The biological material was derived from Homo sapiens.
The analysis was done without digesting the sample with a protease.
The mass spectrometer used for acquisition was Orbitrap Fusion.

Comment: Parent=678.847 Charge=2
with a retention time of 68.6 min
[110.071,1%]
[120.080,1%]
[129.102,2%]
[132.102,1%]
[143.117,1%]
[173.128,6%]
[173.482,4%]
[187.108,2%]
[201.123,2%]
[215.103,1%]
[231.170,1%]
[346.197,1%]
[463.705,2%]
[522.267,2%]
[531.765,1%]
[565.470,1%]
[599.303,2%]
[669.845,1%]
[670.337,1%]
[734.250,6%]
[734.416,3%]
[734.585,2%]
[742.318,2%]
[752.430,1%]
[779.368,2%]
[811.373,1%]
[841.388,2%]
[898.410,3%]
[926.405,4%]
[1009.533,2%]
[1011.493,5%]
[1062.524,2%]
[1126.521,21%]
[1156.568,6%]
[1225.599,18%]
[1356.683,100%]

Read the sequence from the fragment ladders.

With m/z 678.847 and charge 2+, the precursor has a neutral mass of 1355.679 Da.

The y ions, taken from the C-terminus, build up from water plus a proton (19.018):
y1 132.102: +113.084 = L/I
y2 231.170: +99.068 = V
y3 346.197: +115.027 = D
y ion 752.430: +406.233 = a stretch of undetermined residues
y ion 1009.533: +257.103 = a gap (could be A + W, or E + Q, in either order)
y ion 1156.568: +147.035 = M(+15.99)
Intact peptide (MH+) less the final y ion: 200.12 = a gap (could be L/I + S, or T + V, in either order)

Starting from a proton (1.007), the b series reads from the N-terminus:
b2 201.123: +200.116 = a gap (could be L/I + S, or T + V, in either order)
b ion 742.318: +541.195 = a stretch of undetermined residues
b ion 841.388: +99.070 = V
b ion 898.410: +57.022 = G
b ion 1011.493: +113.083 = L/I
b ion 1126.521: +115.028 = D
b ion 1225.599: +99.078 = V
Difference between MH+ less water and the last b ion: 113.08 = L/I

Given the precursor mass, the b ion at 742.318 and the y ion at 752.430 break bonds that are 137.05 apart: H

Combined: {200.116}M[+15.9949]{257.103}HVGLDVL. These steps give only the mass of each gap. Mass does not tell L from I, so L stands for either.

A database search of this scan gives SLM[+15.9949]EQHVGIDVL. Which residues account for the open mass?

200.116: SL, 200.116 by calculation
257.103: EQ, 257.101 by calculation
Calculated mass 1355.676 Da; observed 1355.679 Da.

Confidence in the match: 0.99
Assignments: [(132.102, "y1"), (231.170, "y2"), (346.197, "y3"), (752.430, "y7"), (1009.533, "y9"), (1156.568, "y10"), (201.123, "b2"), (742.318, "b6"), (841.388, "b7"), (898.410, "b8"), (1011.493, "b9"), (1126.521, "b10"), (1225.599, "b11"), (734.416, "y7-H2O"), (1062.524, "b10-CH4SO"), (173.128, "a2"), (669.845, "p-H2O^2+"), (670.337, "p-NH3^2+"), (1356.683, "p"), (110.071, "imm. H")]